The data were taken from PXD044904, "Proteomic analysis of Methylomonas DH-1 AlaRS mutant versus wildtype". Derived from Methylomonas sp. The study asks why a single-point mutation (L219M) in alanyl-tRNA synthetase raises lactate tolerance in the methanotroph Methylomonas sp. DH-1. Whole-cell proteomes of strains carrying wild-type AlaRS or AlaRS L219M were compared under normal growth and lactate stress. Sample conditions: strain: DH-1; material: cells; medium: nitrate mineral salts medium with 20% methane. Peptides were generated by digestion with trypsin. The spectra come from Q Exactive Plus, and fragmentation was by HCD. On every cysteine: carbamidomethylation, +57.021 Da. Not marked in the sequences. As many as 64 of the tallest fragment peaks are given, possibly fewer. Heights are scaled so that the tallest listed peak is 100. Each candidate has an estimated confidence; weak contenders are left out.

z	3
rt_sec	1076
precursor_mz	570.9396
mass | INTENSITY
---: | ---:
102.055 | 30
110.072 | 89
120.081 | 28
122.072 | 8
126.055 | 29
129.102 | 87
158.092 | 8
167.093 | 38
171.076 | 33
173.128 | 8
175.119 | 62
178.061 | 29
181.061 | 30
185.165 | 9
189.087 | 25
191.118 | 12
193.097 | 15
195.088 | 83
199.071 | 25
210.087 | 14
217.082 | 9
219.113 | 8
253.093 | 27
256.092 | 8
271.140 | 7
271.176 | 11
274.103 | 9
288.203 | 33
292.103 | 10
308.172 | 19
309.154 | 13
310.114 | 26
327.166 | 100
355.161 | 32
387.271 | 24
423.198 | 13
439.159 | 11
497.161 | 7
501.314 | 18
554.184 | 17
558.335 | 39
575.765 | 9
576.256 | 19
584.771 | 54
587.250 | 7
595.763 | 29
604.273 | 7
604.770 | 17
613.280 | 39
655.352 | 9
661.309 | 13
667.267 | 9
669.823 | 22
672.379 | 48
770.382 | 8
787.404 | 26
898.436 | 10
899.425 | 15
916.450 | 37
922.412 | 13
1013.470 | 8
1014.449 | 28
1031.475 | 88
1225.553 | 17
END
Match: ESGVIGHDEDNGNVLR [99%]
PTMs: none
Intensity explained: 69%
Bonds covered: 14 of 15
Observed mass: 1709.797 Da
Peak annotations:
110.072	Imm-H
1031.475	y9
195.088	int(GH)
175.119	y1
584.771	y10 2+
672.379	y6
613.280	y11 2+
558.335	y5
167.093	int(GH-CO)
916.450	y8
288.203	y2
355.161	b4-H2O
102.055	a1
1014.449	y9-NH3
253.093	int(HD)
787.404	y7
310.114	int(GHD)
189.087	a2
199.071	b2-H2O
387.271	y3
669.823	y12 2+
576.256	y10-NH3 2+
308.172	int(IGH)
501.314	y4
1225.553	y11
604.770	y11-NH3 2+
899.425	y8-NH3
423.198	int(IGHD)
661.309	y12-NH3 2+
271.176	y2-NH3
439.159	int(GHDE)
898.436	y8-H2O
655.352	y6-NH3
575.765	y10-H2O 2+
217.082	b2
274.103	b3
158.092	y1-NH3
770.382	y7-NH3
256.092	b3-H2O
1013.470	y9-H2O
271.140	int(GNV)
604.273	y11-H2O 2+
497.161	int(HDED)